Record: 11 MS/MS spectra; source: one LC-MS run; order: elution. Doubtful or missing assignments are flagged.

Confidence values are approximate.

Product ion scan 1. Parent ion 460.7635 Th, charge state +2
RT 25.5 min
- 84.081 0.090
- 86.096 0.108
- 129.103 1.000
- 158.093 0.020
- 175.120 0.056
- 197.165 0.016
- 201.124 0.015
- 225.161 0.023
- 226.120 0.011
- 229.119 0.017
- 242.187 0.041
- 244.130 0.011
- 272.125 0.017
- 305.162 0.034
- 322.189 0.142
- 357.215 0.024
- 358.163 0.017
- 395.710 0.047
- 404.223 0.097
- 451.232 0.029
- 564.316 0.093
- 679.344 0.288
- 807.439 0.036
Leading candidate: LKDLEFR
Estimated probability: 99%
PTMs: none
Formula: C42H69N11O12
Theoretical neutral mass: 919.5127 Da
Intensity explained: 53%
Precursor neutral mass: 919.512 Da
Interpreted peaks: {"84.081": "immonium K-17", "86.096": "immonium L/I", "158.093": "y1-17", "175.120": "y1", "201.124": "int. DL-28", "225.161": "b2-17", "229.119": "int. DL", "242.187": "b2", "244.130": "int. KD", "305.162": "y2-17", "322.189": "y2", "357.215": "b3", "358.163": "int. DLE", "395.710": "y6-17(2+)", "404.223": "y6(2+)", "451.232": "y3", "564.316": "y4", "679.344": "y5", "807.439": "y6"}

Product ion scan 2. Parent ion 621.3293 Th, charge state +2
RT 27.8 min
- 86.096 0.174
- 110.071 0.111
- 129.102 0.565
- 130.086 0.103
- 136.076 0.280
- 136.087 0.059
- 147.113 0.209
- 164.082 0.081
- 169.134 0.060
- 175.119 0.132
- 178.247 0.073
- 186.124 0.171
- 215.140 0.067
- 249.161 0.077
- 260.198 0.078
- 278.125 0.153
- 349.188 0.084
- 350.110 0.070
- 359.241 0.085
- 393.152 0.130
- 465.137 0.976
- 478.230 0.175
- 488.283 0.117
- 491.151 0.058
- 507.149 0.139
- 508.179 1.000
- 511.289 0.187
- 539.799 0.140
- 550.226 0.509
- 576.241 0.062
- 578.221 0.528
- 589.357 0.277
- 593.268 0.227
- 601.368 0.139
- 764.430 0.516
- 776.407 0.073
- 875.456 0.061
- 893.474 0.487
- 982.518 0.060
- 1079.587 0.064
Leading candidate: YGKEYIELAR
Estimated probability: 99%
PTMs: none
Formula: C57H88N14O17
Theoretical neutral mass: 1240.6452 Da
Intensity explained: 30%
Precursor neutral mass: 1240.644 Da
Interpreted peaks: {"86.096": "immonium L/I", "136.076": "immonium Y", "175.119": "y1", "349.188": "b3", "359.241": "y3", "478.230": "b4", "488.283": "y4", "511.289": "y8(2+)", "539.799": "y9(2+)", "601.368": "y5", "764.430": "y6", "875.456": "y7-18", "893.474": "y7"}

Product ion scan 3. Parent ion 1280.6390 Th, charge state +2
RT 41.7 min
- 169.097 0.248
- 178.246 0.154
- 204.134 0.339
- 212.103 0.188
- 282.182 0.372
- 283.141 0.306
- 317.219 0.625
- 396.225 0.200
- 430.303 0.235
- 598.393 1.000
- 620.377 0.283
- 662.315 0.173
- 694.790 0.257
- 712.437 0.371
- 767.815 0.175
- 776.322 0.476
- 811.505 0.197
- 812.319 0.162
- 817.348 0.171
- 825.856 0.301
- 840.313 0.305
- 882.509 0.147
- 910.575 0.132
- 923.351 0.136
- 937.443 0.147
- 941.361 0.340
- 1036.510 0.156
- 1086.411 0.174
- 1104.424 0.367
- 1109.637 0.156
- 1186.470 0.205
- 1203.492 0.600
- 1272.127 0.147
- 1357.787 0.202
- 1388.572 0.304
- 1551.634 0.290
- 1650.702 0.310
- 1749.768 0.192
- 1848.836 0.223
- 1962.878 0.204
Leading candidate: NTDEENHTYVGQYVVVNPAIIGK
Estimated probability: 99%
PTMs: none
Formula: C113H174N30O38
Theoretical neutral mass: 2559.2605 Da
Intensity explained: 89%
Precursor neutral mass: 2559.263 Da
Interpreted peaks: {"169.097": "int. PA", "204.134": "y2", "212.103": "int. NP", "282.182": "int. PAI", "283.141": "int. NPA", "317.219": "y3", "396.225": "int. NPAI", "430.303": "y4", "598.393": "y6", "694.790": "b12(2+)", "712.437": "y7", "767.815": "b13-17(2+)", "776.322": "b13(2+)", "811.505": "y8", "812.319": "a7", "817.348": "b14-17(2+)", "825.856": "b14(2+)", "840.313": "b7", "910.575": "y9", "923.351": "b8-18", "941.361": "b8", "1086.411": "b9-18", "1104.424": "b9", "1186.470": "b10-17", "1203.492": "b10", "1272.127": "precursor-17(2+)", "1357.787": "y13", "1388.572": "b12", "1551.634": "b13", "1650.702": "b14", "1749.768": "b15", "1848.836": "b16", "1962.878": "b17"}

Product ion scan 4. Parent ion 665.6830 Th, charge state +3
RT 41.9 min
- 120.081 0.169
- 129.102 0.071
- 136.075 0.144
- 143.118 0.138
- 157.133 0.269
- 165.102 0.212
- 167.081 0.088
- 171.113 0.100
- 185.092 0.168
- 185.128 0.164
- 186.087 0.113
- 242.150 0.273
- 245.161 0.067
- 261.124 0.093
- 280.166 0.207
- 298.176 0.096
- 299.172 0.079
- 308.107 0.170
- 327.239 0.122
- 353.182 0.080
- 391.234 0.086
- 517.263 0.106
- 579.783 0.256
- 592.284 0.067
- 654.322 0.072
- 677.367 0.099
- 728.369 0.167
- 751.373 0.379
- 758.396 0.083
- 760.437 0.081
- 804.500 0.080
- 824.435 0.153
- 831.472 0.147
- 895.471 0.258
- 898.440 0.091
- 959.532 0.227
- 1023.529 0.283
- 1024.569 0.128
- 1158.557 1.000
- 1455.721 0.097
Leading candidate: AIGIGQPSIPYFPHEGSPK
Estimated probability: 90%
PTMs: none
Formula: C93H139N23O26
Theoretical neutral mass: 1994.0262 Da
Intensity explained: 65%
Precursor neutral mass: 1994.027 Da
Interpreted peaks: {"120.081": "immonium F", "129.102": "y1-18", "136.075": "immonium Y", "143.118": "int. IG-28", "157.133": "a2", "167.081": "int. PS-18", "171.113": "int. IG", "185.092": "int. PS", "185.128": "b2", "186.087": "int. GQ", "242.150": "b3", "261.124": "int. PY", "280.166": "int. PSI-18", "298.176": "int. PSI", "299.172": "int. IGQ", "517.263": "y5", "579.783": "y10(2+)", "654.322": "y6", "728.369": "y13(2+)", "751.373": "y7", "898.440": "y8", "1158.557": "y10", "1455.721": "y13"}
Probably mixed in: FC[Carbamidomethyl]QAFM[Oxidation]LELR (2+, m/z 665.82): b2 308.107, y5 677.367, y6 824.435, y7 895.471, y8 1023.529

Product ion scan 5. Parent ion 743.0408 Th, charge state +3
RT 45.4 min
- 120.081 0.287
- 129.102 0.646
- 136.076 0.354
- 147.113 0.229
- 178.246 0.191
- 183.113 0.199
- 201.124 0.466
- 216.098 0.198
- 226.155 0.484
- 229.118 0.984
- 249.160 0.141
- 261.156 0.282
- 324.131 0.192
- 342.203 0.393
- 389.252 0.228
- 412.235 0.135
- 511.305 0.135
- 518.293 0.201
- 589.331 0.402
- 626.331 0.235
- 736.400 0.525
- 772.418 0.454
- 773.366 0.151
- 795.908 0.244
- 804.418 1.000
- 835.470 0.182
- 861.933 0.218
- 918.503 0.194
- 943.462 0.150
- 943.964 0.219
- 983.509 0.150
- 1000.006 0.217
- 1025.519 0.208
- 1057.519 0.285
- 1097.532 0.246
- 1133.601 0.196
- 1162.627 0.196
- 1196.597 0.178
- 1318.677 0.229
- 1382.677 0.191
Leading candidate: IDLYDPKWVDM[Oxidation]VFAEKNK
Estimated probability: 99%
PTMs: oxidation on M11
Formula: C103H155N23O30S
Theoretical neutral mass: 2226.1031 Da
Intensity explained: 88%
Precursor neutral mass: 2226.101 Da
Interpreted peaks: {"120.081": "immonium F", "129.102": "y1-18", "136.076": "immonium Y", "147.113": "y1", "201.124": "a2", "226.155": "int. PK", "229.118": "b2", "261.156": "y2", "342.203": "b3", "389.252": "y3", "412.235": "int. PKW", "511.305": "int. PKWV", "518.293": "y4", "589.331": "y5", "626.331": "int. PKWVD", "736.400": "y6", "772.418": "y13-64(2+)", "773.366": "int. PKWVDM[Oxidation]", "795.908": "y13-17(2+)", "804.418": "y13(2+)", "835.470": "y7", "861.933": "y14(2+)", "918.503": "y8-64", "943.462": "y15(2+)", "943.964": "y15(2+) 13C", "1000.006": "y16(2+)", "1025.519": "y17-64(2+)", "1057.519": "y17(2+)", "1097.532": "y9", "1196.597": "y10", "1318.677": "y11-64", "1382.677": "y11"}

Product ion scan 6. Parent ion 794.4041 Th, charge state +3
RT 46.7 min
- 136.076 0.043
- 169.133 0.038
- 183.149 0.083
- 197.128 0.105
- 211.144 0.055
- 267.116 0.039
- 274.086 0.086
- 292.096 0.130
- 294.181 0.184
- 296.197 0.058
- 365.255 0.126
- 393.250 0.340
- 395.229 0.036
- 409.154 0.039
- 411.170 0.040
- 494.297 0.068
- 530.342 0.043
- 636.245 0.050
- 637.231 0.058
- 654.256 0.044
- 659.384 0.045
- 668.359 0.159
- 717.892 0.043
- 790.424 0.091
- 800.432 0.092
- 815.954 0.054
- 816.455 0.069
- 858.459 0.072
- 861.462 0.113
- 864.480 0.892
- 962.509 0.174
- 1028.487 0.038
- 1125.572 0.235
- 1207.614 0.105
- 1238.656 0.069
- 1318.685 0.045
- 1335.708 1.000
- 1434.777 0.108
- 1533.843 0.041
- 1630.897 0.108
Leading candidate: no reliable match
Precursor neutral mass: 2380.190 Da

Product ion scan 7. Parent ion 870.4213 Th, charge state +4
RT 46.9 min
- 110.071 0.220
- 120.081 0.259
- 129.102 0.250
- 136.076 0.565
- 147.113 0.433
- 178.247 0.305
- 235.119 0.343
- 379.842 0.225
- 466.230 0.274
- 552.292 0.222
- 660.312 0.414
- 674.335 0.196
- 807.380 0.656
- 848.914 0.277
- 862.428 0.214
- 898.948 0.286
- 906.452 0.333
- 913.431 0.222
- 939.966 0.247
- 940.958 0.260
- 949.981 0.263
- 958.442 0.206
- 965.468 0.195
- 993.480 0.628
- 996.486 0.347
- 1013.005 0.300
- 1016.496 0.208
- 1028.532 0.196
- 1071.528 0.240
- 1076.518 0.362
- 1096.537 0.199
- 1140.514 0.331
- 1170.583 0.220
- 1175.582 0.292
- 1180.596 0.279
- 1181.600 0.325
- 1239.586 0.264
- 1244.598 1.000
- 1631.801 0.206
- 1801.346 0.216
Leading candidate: M[Oxidation]LYHLINDIDPHAFVTQSQVM[Oxidation]SVFGHGFDK
Estimated probability: 90%
PTMs: oxidation on M1 and oxidation on M21
Formula: C157H232N40O46S2
Theoretical neutral mass: 3477.6486 Da
Intensity explained: 71%
Precursor neutral mass: 3477.656 Da
Interpreted peaks: {"110.071": "immonium H", "120.081": "immonium F", "129.102": "y1-18", "136.076": "immonium Y", "147.113": "y1", "235.119": "int. PH", "466.230": "y4", "552.292": "int. PHAFV", "660.312": "y6", "674.335": "b5", "807.380": "y7", "848.914": "b14(2+)", "906.452": "y8", "939.966": "b16-18(2+)", "965.468": "y17(2+)", "993.480": "y9", "1013.005": "b17(2+)", "1016.496": "b8", "1076.518": "y10-64", "1140.514": "y10", "1175.582": "y11-64", "1180.596": "b10-64", "1181.600": "b10-64 13C", "1239.586": "y11", "1244.598": "b10"}

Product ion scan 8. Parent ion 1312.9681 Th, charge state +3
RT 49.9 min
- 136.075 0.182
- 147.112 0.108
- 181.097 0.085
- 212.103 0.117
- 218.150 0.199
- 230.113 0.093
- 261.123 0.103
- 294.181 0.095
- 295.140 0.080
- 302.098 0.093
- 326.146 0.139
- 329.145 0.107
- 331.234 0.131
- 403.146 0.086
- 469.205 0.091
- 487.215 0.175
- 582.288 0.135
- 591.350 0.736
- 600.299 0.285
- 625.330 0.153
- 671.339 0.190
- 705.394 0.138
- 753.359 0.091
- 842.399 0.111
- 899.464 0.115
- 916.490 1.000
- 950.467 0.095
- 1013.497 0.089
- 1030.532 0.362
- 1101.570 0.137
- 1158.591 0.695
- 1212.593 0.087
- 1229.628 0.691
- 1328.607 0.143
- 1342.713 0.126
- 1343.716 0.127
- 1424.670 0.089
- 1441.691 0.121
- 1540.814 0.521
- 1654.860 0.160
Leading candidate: SAAEQIANGNTEAALLTDGEYYNPTLAGANPNNPYLAK
Estimated probability: 99%
PTMs: none
Formula: C171H262N46O61
Theoretical neutral mass: 3935.8814 Da
Intensity explained: 93%
Precursor neutral mass: 3935.882 Da
Interpreted peaks: {"136.075": "immonium Y", "147.112": "y1", "212.103": "b3-18", "218.150": "y2", "230.113": "b3", "261.123": "int. PY", "302.098": "int. DGE", "326.146": "int. NPN", "329.145": "int. AEQ", "331.234": "y3", "403.146": "int. TDGE", "469.205": "b5-18", "487.215": "b5", "582.288": "b6-18", "591.350": "y5", "600.299": "b6", "671.339": "b7", "705.394": "y6", "842.399": "b9", "899.464": "y8-17", "916.490": "y8", "1013.497": "y9-17", "1030.532": "y9", "1101.570": "y10", "1158.591": "y11", "1212.593": "y12-17", "1229.628": "y12", "1328.607": "b14", "1342.713": "y13", "1343.716": "y13 13C", "1424.670": "b15-17", "1441.691": "b15", "1540.814": "y15", "1654.860": "y16"}

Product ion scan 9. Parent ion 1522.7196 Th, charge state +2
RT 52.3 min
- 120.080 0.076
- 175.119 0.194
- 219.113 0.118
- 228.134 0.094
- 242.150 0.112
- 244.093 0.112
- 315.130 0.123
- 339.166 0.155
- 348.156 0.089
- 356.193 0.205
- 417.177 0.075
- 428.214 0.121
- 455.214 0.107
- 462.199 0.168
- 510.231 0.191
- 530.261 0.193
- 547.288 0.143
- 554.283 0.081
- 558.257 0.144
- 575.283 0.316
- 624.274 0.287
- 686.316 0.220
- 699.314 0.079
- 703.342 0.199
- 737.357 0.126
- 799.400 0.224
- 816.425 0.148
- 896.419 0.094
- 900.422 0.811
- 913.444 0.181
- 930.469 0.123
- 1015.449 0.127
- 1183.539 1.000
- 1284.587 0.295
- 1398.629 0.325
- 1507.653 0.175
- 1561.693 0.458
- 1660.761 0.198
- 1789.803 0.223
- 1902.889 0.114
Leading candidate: GVVVGVQDIGFDLTHPTFYNADMTEYR
Estimated probability: 60%
Precursor neutral mass: 3043.425 Da
Interpreted peaks: {"120.080": "immonium F", "175.119": "y1", "699.314": "y5", "1507.653": "y12"}

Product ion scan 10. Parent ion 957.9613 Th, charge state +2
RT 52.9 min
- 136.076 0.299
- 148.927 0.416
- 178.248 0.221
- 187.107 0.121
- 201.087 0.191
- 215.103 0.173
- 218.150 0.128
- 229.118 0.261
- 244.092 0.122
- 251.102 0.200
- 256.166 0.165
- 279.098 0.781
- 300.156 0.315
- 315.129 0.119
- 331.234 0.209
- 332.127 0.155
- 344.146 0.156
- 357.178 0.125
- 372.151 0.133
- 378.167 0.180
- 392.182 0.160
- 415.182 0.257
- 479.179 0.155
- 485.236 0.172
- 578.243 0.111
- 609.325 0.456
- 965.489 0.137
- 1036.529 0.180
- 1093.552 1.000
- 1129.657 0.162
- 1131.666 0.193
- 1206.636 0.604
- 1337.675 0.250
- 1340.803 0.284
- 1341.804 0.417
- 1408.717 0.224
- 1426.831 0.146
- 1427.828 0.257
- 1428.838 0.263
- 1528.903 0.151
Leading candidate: YDVEAMLGANEIYDLAK
Estimated probability: 99%
PTMs: none
Formula: C85H131N19O29S
Theoretical neutral mass: 1913.9081 Da
Intensity explained: 70%
Precursor neutral mass: 1913.908 Da
Interpreted peaks: {"136.076": "immonium Y", "187.107": "int. DV-28", "201.087": "int. EA", "215.103": "int. DV", "218.150": "y2", "229.118": "int. VE", "244.092": "int. NE", "251.102": "a2", "279.098": "b2", "300.156": "int. VEA", "315.129": "int. ANE", "331.234": "y3", "332.127": "int. EAM", "344.146": "int. DVE", "357.178": "int. NEI", "372.151": "int. GANE", "378.167": "b3", "392.182": "int. IYD", "415.182": "int. DVEA", "578.243": "b5", "609.325": "y5", "965.489": "y8", "1036.529": "y9", "1093.552": "y10", "1206.636": "y11", "1337.675": "y12", "1408.717": "y13"}

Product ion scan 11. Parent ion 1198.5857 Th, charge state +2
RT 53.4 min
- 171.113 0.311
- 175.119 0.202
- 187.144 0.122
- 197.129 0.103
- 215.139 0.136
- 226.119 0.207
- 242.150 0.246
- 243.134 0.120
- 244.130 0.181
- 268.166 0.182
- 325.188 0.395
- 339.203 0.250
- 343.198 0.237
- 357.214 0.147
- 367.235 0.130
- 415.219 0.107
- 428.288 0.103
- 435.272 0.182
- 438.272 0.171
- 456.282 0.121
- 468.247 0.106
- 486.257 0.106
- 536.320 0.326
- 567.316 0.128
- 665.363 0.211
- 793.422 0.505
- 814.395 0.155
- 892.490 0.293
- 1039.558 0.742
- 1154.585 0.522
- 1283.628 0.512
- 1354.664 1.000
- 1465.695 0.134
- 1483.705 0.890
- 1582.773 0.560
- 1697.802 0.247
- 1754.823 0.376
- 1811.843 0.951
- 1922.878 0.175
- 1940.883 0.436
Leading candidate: VAATLEGGDVEAEDFVQETFLR
Estimated probability: 99%
PTMs: none
Formula: C105H162N26O38
Theoretical neutral mass: 2395.1543 Da
Intensity explained: 94%
Precursor neutral mass: 2395.157 Da
Interpreted peaks: {"171.113": "b2", "175.119": "y1", "187.144": "int. TL-28", "197.129": "int. TL-18", "215.139": "int. TL", "226.119": "int. AAT-18", "242.150": "b3", "243.134": "int. LE", "244.130": "int. AAT", "325.188": "b4-18", "343.198": "b4", "357.214": "int. AATL", "415.219": "int. ATLE", "428.288": "a5", "435.272": "y3", "438.272": "b5-18", "456.282": "b5", "536.320": "y4", "567.316": "b6-18", "665.363": "y5", "793.422": "y6", "814.395": "b9", "892.490": "y7", "1039.558": "y8", "1154.585": "y9", "1283.628": "y10", "1354.664": "y11", "1465.695": "y12-18", "1483.705": "y12", "1582.773": "y13", "1697.802": "y14", "1754.823": "y15", "1811.843": "y16", "1922.878": "y17-18", "1940.883": "y17"}

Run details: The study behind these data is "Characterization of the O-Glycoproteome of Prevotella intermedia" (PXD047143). The sample derives from Prevotella intermedia ATCC 25611 = DSM 20706. Experimental condition: strain: ATCC 25611. For digestion, trypsin was used. Acquisition instrument: Orbitrap Fusion Lumos.